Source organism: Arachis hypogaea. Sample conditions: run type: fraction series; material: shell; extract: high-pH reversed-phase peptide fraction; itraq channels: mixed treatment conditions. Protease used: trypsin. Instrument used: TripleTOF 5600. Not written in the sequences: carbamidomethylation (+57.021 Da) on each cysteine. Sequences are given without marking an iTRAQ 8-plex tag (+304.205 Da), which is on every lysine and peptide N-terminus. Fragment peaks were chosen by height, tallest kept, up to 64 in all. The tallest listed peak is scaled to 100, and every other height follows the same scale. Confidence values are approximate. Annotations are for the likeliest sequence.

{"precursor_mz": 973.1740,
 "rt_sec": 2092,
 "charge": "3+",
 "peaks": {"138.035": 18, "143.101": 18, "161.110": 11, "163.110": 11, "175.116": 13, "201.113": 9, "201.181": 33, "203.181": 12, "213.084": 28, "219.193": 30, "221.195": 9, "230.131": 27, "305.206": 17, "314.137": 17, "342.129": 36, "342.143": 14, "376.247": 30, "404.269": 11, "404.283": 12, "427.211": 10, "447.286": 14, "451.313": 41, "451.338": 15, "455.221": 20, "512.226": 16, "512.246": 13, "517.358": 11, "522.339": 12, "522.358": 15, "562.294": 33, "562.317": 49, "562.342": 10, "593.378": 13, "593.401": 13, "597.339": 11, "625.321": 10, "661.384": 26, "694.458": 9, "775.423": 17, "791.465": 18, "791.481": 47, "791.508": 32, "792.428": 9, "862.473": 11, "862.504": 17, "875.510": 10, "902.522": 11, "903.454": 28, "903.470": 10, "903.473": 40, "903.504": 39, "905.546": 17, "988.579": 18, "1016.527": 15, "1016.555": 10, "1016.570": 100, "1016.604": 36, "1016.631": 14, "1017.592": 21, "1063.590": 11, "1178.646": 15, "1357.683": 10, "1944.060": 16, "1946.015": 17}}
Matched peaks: internal-PDE (342.129), b1+ (376.247), b2+ (447.286), y1+ (451.313), y2+ (522.358), b3+ (562.317), y3+ (593.401), internal-PDELGL (625.321), b4+ (661.384), b5+ (775.423), y5+ (791.481), b6+ (903.473), y6+ (905.546), b7+ (1016.570), y8+ (1063.590), y9+ (1178.646), b10+ (1357.683)
Proposed peptide: AADVNQLPDELGLVDASNPTAAK - confident, 99%
PTMs: only the fixed ones
Chemical formula: C112[13C]14H209N33[15N]2O43
Precursor error: -22.3 ppm
Matched intensity: 38%
Backbone bonds with an ion: 15 of 22
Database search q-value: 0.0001
Observed mass: 2916.500 Da
Stretches of unproven order: P8-E10, L11-V14, A16-S17, P19-T20